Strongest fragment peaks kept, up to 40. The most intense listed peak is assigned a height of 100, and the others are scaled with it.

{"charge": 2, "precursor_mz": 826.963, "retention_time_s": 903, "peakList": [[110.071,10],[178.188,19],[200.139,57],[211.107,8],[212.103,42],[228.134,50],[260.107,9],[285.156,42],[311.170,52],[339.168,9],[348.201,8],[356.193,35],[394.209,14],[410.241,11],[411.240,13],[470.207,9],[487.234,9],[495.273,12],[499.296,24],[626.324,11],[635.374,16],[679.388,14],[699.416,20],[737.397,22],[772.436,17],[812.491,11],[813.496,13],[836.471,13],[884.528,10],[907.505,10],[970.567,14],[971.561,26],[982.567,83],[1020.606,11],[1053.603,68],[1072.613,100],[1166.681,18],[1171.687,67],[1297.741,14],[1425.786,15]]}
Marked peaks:
635.374 → y5
772.436 → y6 +H
982.567 → y8 +PL
1053.603 → y9 +A
1166.681 → y10 +I
1297.741 → y11 +M
1425.786 → y13 +GA
228.134 → b2 +NL
285.156 → b3 +G
356.193 → b4 +A
487.234 → b5 +M
211.107 → b2-17
339.168 → b4-17
470.207 → b5-17
200.139 → a2
260.107 → GAM internal
348.201 → PLH internal
495.273 → PLHF internal
737.397 → PLHFLE internal
110.071 → imm H
What it could be:
1) NLGAMIAPLHFLEVK | 0.50
2) NIGAMIAPLHFLEVK | 0.50
The I/L forms fit the peaks equally well.

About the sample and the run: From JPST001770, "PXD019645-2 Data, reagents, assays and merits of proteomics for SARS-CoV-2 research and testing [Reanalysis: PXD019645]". The peptides come from proteins digested with trypsin. Mass spectrometer used: Orbitrap Fusion Lumos.